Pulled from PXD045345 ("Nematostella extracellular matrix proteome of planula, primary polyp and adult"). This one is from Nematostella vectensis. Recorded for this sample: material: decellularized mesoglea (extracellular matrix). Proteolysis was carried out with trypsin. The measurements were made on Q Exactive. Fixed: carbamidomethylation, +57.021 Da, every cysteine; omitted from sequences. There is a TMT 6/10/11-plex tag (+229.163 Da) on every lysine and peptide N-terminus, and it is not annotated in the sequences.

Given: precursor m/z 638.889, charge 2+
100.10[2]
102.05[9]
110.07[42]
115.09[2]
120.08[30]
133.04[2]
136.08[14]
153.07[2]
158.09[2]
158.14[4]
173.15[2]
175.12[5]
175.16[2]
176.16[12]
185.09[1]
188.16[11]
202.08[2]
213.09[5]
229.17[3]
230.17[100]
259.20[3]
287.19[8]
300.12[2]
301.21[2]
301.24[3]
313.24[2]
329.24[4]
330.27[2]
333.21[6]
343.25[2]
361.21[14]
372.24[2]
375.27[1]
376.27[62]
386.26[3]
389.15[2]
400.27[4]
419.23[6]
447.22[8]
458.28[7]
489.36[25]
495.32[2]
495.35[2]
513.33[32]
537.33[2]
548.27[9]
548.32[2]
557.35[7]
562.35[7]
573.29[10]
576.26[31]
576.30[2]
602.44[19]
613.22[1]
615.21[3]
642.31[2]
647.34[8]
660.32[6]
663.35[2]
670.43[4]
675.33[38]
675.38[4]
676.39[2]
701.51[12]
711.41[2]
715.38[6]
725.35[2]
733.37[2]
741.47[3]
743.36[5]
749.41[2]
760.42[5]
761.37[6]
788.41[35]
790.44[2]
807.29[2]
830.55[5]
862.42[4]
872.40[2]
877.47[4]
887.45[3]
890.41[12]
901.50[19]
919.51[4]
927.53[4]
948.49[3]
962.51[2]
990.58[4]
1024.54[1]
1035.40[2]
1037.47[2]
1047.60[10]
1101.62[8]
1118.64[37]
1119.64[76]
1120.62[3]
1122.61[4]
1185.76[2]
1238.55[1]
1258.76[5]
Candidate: GCEVILK
Estimated confidence: high
Modifications: only the fixed ones
Molecular formula: C51[13C]8H103N11[15N]2O15S
Theoretical neutral mass: 1275.7626 Da
Intensity explained: 45%
Bond coverage: 6 of 6
Order not shown by the fragments: none
Peak annotations: 102.05: imm E; 133.04: imm C(cam); 230.17: whole tag; 259.20: a1; 287.19: b1; 376.27: y1; 389.15: int(CEV); 419.23: a2; 447.22: b2; 489.36: y2; 548.27: a3; 576.26: b3; 602.44: y3; 647.34: a4; 675.33: b4; 701.51: y4; 760.42: a5; 788.41: b5; 830.55: y5; 901.50: b6; 990.58: y6